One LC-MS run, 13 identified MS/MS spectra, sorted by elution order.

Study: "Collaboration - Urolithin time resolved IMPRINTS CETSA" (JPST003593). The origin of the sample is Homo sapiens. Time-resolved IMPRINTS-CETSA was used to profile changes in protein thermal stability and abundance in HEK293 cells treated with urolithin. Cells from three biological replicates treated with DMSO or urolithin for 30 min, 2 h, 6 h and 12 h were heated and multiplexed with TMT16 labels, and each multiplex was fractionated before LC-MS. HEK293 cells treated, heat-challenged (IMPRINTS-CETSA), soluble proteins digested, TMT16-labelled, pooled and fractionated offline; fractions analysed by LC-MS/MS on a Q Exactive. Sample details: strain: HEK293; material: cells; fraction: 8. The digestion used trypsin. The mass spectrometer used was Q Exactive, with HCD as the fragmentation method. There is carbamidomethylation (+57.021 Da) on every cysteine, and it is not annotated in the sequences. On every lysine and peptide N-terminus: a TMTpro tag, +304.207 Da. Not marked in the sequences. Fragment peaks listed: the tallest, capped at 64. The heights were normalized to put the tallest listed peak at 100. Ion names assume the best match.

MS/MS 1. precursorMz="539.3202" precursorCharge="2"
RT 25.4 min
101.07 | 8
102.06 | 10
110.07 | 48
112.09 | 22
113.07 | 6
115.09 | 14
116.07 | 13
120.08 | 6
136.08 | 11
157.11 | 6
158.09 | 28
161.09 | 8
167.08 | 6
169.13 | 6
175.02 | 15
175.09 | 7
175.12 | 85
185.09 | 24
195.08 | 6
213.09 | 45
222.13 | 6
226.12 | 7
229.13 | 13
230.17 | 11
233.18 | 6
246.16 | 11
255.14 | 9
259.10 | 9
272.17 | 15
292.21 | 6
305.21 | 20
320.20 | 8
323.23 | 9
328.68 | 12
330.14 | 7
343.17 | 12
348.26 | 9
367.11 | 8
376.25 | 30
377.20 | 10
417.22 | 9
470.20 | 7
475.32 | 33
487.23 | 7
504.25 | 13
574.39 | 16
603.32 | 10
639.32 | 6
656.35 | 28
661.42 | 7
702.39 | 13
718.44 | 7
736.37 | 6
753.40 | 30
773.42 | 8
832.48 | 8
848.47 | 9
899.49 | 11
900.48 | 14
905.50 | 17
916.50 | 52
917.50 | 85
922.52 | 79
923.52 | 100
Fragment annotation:
y_1	175.12
y_2	246.16
y_4	417.22
y_5	504.25
y_6	603.32
y_7	702.39
b_1	376.25
b_2	475.32
b_3	574.39
b_4	661.42
b_5	718.44
b_6	832.48
y_1-H2O	157.11
y_1-NH3	158.09
y_2-NH3	229.13
y_3-NH3	343.17
y_5-NH3	487.23
a_1	348.26
internal-SGN	259.10
internal-SGNA	330.14
imm R-NH3	112.09
cleaved tag	305.21
Sequence: AVVSGNAR [0.99]

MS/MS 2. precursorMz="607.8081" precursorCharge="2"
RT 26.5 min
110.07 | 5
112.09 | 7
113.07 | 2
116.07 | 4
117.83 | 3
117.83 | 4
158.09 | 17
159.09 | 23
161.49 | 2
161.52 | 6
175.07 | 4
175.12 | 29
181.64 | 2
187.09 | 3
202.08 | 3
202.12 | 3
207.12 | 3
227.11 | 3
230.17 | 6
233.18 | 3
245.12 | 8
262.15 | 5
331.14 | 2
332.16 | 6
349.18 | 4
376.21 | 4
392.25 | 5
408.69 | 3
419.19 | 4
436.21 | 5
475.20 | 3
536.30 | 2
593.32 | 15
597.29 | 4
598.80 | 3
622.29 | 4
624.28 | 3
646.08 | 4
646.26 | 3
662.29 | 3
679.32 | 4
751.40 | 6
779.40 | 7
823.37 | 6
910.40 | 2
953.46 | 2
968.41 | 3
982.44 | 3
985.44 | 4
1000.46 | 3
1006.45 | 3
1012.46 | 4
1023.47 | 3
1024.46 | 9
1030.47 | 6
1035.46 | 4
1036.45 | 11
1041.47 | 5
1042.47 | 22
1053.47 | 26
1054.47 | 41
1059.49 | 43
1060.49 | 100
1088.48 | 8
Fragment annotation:
y_1	175.12
y_2	262.15
y_3	349.18
y_4	436.21
y_5	622.29
y_6	679.32
y_8	823.37
b_1	392.25
b_3	536.30
b_4	593.32
b_5	779.40
b_7	953.46
y_1-NH3	158.09
y_2-NH3	245.12
y_3-NH3	332.16
y_4-NH3	419.19
y_6-NH3	662.29
a_5	751.40
p-H2O^2+	598.80
internal-GSG	202.08
internal-SGW	331.14
imm R-NH3	112.09
imm W	159.09
Sequence: SGSGWSSSR [0.99]

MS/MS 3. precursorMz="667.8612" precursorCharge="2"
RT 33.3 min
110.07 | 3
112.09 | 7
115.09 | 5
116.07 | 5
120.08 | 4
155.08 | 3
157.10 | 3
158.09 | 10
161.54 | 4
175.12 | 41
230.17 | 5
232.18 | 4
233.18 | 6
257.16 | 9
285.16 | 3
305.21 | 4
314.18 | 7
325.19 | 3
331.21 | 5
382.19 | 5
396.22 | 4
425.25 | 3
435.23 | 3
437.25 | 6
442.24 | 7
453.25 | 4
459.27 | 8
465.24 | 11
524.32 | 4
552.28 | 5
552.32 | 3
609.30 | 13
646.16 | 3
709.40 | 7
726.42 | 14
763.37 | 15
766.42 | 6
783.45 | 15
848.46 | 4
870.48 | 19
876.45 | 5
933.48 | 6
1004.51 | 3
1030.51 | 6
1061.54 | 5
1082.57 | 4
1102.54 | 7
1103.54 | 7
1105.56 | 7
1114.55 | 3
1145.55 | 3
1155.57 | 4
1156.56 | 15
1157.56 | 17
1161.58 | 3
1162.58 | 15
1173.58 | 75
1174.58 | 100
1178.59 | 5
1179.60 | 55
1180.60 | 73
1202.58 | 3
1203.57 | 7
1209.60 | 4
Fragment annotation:
y_1	175.12
y_3	331.21
y_5	459.27
y_8	726.42
y_9	783.45
y_10	870.48
b_1	465.24
b_2	552.28
b_3	609.30
b_5	763.37
b_6	876.45
b_7	933.48
b_8	1004.51
b_9	1061.54
y_1-NH3	158.09
y_2-NH3	257.16
y_3-NH3	314.18
y_5-NH3	442.24
y_8-NH3	709.40
y_9-NH3	766.42
a_1	437.25
a_6	848.46
internal-GAGV	285.16
internal-GPGL	325.19
internal-PGLGA	396.22
internal-PGLGAG	453.25
imm R-NH3	112.09
cleaved tag	305.21
Sequence: CSGPGLGAGVR [0.99]

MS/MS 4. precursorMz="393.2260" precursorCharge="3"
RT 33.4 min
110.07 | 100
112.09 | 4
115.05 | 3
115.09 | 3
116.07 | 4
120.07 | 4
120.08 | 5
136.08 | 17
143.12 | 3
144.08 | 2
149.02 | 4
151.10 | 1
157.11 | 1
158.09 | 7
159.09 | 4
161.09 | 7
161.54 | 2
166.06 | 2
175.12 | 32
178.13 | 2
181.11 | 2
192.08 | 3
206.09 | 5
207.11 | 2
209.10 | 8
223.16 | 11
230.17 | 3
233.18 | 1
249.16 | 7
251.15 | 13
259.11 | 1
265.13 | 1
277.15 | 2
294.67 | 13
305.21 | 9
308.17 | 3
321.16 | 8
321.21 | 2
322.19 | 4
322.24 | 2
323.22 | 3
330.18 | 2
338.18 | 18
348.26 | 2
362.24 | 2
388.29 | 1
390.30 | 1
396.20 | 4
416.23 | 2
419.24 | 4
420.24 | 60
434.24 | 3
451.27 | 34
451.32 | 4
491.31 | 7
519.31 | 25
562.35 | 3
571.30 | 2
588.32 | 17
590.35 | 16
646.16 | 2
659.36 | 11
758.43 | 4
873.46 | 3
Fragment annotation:
y_1	175.12
y_2	338.18
y_3	451.27
y_4	588.32
y_4^2+	294.67
y_5	659.36
y_5^2+	330.18
y_6	758.43
b_1	420.24
b_2	519.31
b_3	590.35
y_1-H2O	157.11
y_1-NH3	158.09
y_2-NH3	321.16
y_3-NH3	434.24
y_4-NH3	571.30
a_2	491.31
a_3	562.35
internal-AH-CO	181.11
internal-AH	209.10
internal-HL-CO	223.16
internal-LY-CO	249.16
internal-HL	251.15
internal-LY	277.15
internal-VAH	308.17
internal-AHL	322.19
imm H	110.07
imm R-NH3	112.09
imm Y	136.08
cleaved tag	305.21
Sequence: DVAHLYR [0.99]

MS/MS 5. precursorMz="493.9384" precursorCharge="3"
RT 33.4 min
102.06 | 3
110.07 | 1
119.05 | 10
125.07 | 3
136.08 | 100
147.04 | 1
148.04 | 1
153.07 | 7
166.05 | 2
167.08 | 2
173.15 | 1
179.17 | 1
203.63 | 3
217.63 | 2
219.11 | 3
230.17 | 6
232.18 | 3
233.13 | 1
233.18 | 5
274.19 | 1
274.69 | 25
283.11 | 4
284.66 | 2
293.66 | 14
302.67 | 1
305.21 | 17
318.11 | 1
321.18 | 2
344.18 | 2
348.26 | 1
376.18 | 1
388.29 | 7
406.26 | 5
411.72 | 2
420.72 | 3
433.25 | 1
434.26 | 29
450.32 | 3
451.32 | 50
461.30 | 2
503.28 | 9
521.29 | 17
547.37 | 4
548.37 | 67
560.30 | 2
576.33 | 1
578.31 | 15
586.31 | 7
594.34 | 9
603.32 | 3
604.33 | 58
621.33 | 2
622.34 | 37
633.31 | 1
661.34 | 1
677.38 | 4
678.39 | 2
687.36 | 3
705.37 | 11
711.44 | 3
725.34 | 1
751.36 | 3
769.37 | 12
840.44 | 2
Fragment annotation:
y_1	451.32
y_2	548.37
y_2^2+	274.69
y_3	711.44
b_1	434.26
b_2	521.29
b_3	622.34
b_4	769.37
b_2-H2O	503.28
b_3-H2O	604.33
b_4-CH4SO	705.37
b_4-H2O	751.36
a_1	406.26
a_3	594.34
imm E	102.06
imm Y	136.08
cleaved tag	305.21
Sequence: ESTM[+15.9949]YPK [0.99]

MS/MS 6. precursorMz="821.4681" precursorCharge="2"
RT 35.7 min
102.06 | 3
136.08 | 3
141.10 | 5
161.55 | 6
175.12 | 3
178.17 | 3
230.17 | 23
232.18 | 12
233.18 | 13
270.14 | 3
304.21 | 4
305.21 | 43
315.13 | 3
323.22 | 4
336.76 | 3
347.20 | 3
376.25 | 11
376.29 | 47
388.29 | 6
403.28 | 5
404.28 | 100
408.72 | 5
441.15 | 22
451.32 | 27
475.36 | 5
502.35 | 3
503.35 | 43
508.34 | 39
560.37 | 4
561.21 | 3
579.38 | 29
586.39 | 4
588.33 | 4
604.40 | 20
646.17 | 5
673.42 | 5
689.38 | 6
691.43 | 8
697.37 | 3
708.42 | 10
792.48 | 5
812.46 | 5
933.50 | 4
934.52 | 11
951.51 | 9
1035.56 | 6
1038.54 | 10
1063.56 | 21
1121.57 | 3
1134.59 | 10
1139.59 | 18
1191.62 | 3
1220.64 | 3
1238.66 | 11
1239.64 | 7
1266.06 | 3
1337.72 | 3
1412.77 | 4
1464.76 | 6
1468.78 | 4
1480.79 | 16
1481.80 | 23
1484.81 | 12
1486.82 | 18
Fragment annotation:
y_1	451.32
y_2	508.34
y_3	579.38
y_4	708.42
y_6	951.51
y_7	1038.54
y_8	1139.59
y_9	1238.66
b_1	404.28
b_2	503.35
b_3	604.40
b_4	691.43
b_6	934.52
b_7	1063.56
b_8	1134.59
b_9	1191.62
y_6-H2O	933.50
y_8-H2O	1121.57
y_9-H2O	1220.64
b_3-H2O	586.39
b_4-H2O	673.42
a_1	376.29
a_2	475.36
a_7	1035.56
p-H2O^2+	812.46
internal-NEA	315.13
imm E	102.06
cleaved tag	305.21
Sequence: VVTSENEAGK [0.99]

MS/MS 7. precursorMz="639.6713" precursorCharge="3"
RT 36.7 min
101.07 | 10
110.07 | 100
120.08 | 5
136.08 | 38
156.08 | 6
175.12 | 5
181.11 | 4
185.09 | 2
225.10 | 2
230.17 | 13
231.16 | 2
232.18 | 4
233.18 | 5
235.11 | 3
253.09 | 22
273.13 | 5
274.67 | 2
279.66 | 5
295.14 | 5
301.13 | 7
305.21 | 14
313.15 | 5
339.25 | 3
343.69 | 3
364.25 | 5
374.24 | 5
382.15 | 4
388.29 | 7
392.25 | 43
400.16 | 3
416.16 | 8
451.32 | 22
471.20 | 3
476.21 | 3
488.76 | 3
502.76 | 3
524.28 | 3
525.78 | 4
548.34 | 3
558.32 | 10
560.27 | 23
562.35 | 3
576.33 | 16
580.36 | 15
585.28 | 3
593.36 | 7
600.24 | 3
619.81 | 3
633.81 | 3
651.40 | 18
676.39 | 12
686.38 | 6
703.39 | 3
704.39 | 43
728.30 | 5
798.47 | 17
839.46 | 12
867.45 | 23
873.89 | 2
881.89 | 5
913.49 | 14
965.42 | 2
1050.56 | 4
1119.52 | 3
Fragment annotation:
y_1	451.32
y_2	580.36
y_3	651.40
y_4	798.47
y_5	913.49
y_6	1050.56
y_6^2+	525.78
b_1	392.25
b_3	576.33
b_4	704.39
b_5	867.45
b_6^2+	502.76
b_7^2+	560.27
b_8^2+	633.81
y_2-H2O	562.35
b_3-H2O	558.32
b_4-H2O	686.38
a_1	364.25
a_3	548.34
a_4	676.39
a_5	839.46
internal-PS	185.09
internal-HD-CO	225.10
internal-HD	253.09
internal-YH-CO	273.13
internal-PSQ-H2O	295.14
internal-YH	301.13
internal-PSQ	313.15
internal-HDF	400.16
internal-YHD	416.16
internal-HDFA	471.20
internal-PSQY	476.21
internal-PSQYHD	728.30
imm Q	101.07
imm H	110.07
imm F	120.08
imm Y	136.08
cleaved tag	305.21
Sequence: SPSQYHDFAEK [0.99]

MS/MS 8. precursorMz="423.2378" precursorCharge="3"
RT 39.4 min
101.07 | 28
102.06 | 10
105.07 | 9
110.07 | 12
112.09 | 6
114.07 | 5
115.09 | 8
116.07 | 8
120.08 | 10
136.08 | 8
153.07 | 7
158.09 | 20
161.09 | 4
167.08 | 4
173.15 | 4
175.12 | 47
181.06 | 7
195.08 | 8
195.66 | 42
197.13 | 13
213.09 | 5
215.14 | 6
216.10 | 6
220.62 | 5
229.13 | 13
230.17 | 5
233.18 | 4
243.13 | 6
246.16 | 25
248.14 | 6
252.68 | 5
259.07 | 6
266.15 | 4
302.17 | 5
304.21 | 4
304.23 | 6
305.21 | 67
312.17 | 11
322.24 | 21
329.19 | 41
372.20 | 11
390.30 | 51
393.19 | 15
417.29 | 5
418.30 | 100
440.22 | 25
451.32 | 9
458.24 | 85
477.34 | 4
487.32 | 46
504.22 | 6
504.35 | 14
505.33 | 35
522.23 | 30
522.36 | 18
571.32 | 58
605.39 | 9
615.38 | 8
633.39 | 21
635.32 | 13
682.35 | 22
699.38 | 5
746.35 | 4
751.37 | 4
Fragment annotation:
y_1	175.12
y_2	246.16
y_3	393.19
y_4	522.23
y_5	635.32
b_1	418.30
b_2	505.33
b_3	633.39
y_1-NH3	158.09
y_2-NH3	229.13
y_3-CH4SO	329.19
y_4-CH4SO	458.24
y_4-H2O	504.22
y_5-CH4SO	571.32
y_6-CH4SO	699.38
y_6-NH3	746.35
b_2-H2O	487.32
b_3-H2O	615.38
a_1	390.30
a_2	477.34
a_3	605.39
internal-LE-CO	215.14
internal-SQ	216.10
internal-LE	243.13
imm Q	101.07
imm E	102.06
imm R-NH3	112.09
cleaved tag	305.21
Sequence: ISQLEM[+15.9949]AR [0.99]

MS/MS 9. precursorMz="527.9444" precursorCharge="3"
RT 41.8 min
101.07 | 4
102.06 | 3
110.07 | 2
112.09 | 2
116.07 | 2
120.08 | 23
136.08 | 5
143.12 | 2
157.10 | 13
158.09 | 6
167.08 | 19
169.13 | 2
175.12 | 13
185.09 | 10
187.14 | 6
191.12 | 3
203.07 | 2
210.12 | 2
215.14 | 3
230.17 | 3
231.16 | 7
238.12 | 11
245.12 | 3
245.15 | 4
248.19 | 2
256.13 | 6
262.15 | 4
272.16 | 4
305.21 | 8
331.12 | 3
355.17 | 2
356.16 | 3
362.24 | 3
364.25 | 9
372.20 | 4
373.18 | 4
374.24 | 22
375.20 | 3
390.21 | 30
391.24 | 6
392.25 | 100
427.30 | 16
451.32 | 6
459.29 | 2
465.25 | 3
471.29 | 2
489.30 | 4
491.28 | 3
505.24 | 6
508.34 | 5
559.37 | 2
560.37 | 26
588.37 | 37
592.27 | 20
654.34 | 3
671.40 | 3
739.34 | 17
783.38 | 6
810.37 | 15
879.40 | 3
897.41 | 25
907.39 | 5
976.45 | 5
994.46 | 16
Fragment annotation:
y_1	175.12
y_2	262.15
y_3	390.21
y_4	505.24
y_5	592.27
y_6	739.34
y_7	810.37
y_8	897.41
y_9	994.46
b_1	392.25
b_2	489.30
b_3	588.37
y_1-NH3	158.09
y_2-NH3	245.12
y_3-H2O	372.20
y_3-NH3	373.18
y_8-H2O	879.40
y_9-H2O	976.45
b_2-H2O	471.29
a_1	364.25
a_3	560.37
internal-PS-CO	157.10
internal-PS-H2O	167.08
internal-PS	185.09
internal-SD	203.07
internal-PSA-H2O	238.12
internal-PSA	256.13
internal-SDQ	331.12
imm Q	101.07
imm R-NH3	112.09
imm F	120.08
cleaved tag	305.21
Sequence: SPVPSAFSDQSR [0.99]

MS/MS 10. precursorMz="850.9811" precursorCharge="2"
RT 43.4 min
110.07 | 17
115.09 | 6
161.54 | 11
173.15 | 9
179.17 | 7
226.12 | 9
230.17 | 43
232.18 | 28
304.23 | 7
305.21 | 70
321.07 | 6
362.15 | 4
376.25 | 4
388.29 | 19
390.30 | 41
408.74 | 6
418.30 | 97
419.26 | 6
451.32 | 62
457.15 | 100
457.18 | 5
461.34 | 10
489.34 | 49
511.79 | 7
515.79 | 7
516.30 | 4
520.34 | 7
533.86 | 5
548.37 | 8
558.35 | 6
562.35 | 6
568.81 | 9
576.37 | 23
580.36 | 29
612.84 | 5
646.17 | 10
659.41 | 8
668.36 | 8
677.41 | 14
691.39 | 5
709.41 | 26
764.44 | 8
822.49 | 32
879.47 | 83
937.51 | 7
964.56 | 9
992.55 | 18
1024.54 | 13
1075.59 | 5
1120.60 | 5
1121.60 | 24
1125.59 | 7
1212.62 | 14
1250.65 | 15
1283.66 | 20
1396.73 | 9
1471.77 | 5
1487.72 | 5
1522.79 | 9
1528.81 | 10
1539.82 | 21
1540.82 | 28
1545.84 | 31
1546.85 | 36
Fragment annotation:
y_1	451.32
y_2	580.36
y_3	709.41
y_4	822.49
y_5	937.51
y_6	1024.54
y_7	1125.59
y_8	1212.62
y_9	1283.66
b_1	418.30
b_2	489.34
b_3	576.37
b_4	677.41
b_5	764.44
b_6	879.47
b_7	992.55
b_8	1121.60
b_9	1250.65
y_2-H2O	562.35
y_3-H2O	691.39
b_3-H2O	558.35
b_4-H2O	659.41
a_1	390.30
a_2	461.34
a_3	548.37
a_7	964.56
cleaved tag	305.21
Sequence: LASTSDIEEK [0.99]

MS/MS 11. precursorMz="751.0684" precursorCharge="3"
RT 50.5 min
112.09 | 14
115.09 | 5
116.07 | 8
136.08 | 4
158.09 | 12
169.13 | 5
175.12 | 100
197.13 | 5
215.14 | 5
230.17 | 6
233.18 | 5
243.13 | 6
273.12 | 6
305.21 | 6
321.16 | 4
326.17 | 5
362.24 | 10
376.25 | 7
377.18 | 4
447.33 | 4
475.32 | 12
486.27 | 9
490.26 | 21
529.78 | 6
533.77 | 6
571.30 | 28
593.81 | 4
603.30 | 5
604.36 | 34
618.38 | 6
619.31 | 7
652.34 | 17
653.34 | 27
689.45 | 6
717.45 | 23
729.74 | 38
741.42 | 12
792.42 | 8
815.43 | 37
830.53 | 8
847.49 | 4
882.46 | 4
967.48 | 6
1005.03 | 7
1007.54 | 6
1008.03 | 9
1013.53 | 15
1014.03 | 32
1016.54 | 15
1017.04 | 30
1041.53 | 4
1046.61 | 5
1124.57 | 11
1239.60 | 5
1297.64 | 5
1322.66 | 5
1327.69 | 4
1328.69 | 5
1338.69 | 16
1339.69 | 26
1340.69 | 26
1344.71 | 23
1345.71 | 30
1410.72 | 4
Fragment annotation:
y_1	175.12
y_3	377.18
y_4	490.26
y_5	619.31
y_7	815.43
y_8^2+	486.27
y_9^2+	529.78
y_10^2+	603.30
b_1	362.24
b_2	475.32
b_3	604.36
b_4	717.45
b_5	830.53
b_7	1046.61
y_1-NH3	158.09
y_2-NH3	273.12
y_9-NH3	1041.53
y_10-CH4SO^2+	571.30
a_2	447.33
a_4	689.45
p-CH4SO^3+	729.74
internal-PVE	326.17
imm R-NH3	112.09
cleaved tag	305.21
Sequence: GIEILTDM[+15.9949]SRPVELSDR [0.99]

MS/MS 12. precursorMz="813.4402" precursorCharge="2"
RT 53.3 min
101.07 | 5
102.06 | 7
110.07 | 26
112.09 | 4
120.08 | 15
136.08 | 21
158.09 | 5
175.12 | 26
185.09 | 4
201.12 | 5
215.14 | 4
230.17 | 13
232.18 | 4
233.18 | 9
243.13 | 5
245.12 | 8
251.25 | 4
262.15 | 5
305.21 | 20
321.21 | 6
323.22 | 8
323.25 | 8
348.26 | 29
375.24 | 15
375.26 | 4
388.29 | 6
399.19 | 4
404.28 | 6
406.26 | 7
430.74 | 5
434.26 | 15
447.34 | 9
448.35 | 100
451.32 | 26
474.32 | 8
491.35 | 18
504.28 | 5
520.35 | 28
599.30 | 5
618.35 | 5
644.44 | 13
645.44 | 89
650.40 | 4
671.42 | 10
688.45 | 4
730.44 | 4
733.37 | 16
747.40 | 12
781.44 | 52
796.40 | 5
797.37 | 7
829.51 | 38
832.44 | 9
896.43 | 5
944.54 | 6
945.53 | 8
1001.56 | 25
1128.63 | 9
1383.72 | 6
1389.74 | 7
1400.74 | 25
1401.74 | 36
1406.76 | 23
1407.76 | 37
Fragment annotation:
y_1	175.12
y_2	262.15
y_3	375.24
y_4	504.28
y_6	730.44
y_7	829.51
y_8	944.54
b_1	434.26
b_4	797.37
b_5	896.43
y_1-NH3	158.09
y_2-NH3	245.12
y_10-CH4SO	1128.63
b_4-CH4SO	733.37
b_5-CH4SO	832.44
b_6-CH4SO	945.53
a_1	406.26
p-CH4SO^2+	781.44
imm E	102.06
imm R-NH3	112.09
cleaved tag	305.21
Sequence: ETM[+15.9949]DVLLEISR [0.99]

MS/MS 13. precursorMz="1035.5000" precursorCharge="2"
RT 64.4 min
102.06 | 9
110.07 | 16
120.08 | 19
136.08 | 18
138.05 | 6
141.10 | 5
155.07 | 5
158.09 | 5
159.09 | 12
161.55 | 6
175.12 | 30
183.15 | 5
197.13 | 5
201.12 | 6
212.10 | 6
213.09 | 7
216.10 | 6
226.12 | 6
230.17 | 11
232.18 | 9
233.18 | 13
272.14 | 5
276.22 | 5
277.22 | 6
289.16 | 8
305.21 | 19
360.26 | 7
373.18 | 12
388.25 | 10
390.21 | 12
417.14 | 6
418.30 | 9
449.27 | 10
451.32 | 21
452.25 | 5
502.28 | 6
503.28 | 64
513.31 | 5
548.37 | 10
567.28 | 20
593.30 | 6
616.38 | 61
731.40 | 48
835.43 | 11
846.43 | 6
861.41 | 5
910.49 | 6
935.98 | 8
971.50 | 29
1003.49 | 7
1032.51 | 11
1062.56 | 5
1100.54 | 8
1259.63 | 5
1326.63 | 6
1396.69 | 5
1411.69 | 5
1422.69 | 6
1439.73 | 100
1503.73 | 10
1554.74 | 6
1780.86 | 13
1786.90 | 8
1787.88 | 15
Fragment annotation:
y_1	175.12
y_2	289.16
y_3	390.21
y_5	616.38
y_6	731.40
y_7	846.43
y_8	1032.51
y_10	1259.63
y_12	1503.73
b_1	452.25
b_2	567.28
y_1-NH3	158.09
y_2-NH3	272.14
y_3-NH3	373.18
y_12-CH4SO	1439.73
b_2-CH4SO	503.28
b_5-CH4SO	861.41
internal-WDD	417.14
imm W	159.09
cleaved tag	305.21
Sequence: M[+15.9949]DPM[+15.9949]NIWDDIITNR [0.99]